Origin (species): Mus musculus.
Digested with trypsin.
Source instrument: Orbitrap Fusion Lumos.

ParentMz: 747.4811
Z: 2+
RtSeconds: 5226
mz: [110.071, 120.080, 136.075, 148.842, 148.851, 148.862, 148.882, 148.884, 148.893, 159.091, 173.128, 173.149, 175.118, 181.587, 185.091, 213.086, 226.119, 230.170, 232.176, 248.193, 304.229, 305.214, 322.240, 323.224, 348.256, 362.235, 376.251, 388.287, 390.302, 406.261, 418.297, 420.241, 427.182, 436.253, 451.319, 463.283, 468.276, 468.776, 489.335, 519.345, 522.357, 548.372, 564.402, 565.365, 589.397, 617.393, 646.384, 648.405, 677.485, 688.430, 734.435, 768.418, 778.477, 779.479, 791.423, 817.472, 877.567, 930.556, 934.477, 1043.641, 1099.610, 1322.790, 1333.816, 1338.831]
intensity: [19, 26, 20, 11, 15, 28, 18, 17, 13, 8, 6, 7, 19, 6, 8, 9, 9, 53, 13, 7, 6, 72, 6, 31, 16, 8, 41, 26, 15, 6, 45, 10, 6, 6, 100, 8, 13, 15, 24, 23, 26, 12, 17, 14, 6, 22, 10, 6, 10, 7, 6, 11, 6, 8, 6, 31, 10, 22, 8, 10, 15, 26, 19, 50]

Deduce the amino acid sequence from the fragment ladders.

Precursor neutral mass is 1492.948 Da (m/z 747.4811, charge state 2+).

y ladder from the C-terminus, baseline water + proton = 19.018:
y1 451.319: +432.301 = K(+304.21)
y2 564.402: +113.083 = L/I
y3 677.485: +113.083 = L/I
y5 877.567: +200.082 = a gap consistent with A + E
Remaining mass between the last y ion and MH+: 616.39 = a gap, not read here

b ladder as read from the N-terminus, with a proton (1.007) as the base:
b1 376.251: +375.244 = A with the terminal +304.21
b2 489.335: +113.084 = L/I
b3 617.393: +128.058 = Q
b4 688.430: +71.037 = A
b5 817.472: +129.042 = E
b6 930.556: +113.084 = L/I
b7 1043.641: +113.085 = L/I
What is left from the last b ion to MH+ less water: 432.30 = K(+304.21)

Match = [+304.2071]-AIQAELLK[+304.2071], mass (calc.) = 1492.947 Da. The mass differences alone cannot distinguish L from I.

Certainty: 0.99
Explained peaks: 305.214 is whole tag, 348.256 is a1, 376.251 is b1, 451.319 is y1, 489.335 is b2, 564.402 is y2, 589.397 is a3, 617.393 is b3, 677.485 is y3, 688.430 is b4, 817.472 is b5, 877.567 is y5, 930.556 is b6, 1043.641 is b7